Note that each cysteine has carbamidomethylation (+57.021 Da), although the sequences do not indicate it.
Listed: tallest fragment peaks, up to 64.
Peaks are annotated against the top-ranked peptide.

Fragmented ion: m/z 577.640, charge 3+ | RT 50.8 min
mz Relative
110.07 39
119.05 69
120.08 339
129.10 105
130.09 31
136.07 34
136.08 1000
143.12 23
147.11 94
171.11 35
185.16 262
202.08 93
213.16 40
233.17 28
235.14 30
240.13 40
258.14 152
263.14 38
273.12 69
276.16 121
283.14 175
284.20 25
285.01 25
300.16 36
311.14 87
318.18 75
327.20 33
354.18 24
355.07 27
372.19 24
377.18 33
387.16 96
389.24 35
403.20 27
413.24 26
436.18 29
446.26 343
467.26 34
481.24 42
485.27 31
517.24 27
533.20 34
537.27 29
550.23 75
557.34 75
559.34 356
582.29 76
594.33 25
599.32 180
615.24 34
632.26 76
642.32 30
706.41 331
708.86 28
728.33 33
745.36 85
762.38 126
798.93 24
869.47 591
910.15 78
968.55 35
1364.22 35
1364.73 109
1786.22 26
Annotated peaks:
147.11,y1 +K
276.16,y2 +E
389.24,y3 +L
446.26,y4 +G
559.34,y5 +L
706.41,y6 +F
869.47,y7 +Y
968.55,y8 +V
213.16,b2 +VI
327.20,b3 +N
485.27,b5 +SA
599.32,b6 +N
762.38,b7 +Y
129.10,y1-H2O
130.09,y1-NH3
258.14,y2-H2O
467.26,b5-H2O
582.29,b6-NH3
745.36,b7-NH3
185.16,a2
143.12,internal LG-CO
171.11,internal LG
202.08,internal NS
235.14,internal YV-CO
263.14,internal YV
273.12,internal NSA
283.14,internal YF-CO
284.20,internal LGL
300.16,internal GLE
311.14,internal YF
318.18,internal FLG
377.18,internal NYV
387.16,internal NSAN
413.24,internal LGLE
436.18,internal SANY
481.24,internal YFLG
120.08,imm(F)
136.08,imm(Y)
Best match: VINSANYVYFLGLEK selected as M+1
Certainty: strong
Also possible: none
Modified residues: none | Elemental formula: C82H124N18O23 | Matched intensity: 83% | Protein match: Geranylgeranyl pyrophosphate synthase (GGPS1, O95749)

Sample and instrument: Taxonomy: Homo sapiens. Fragmented by HCD.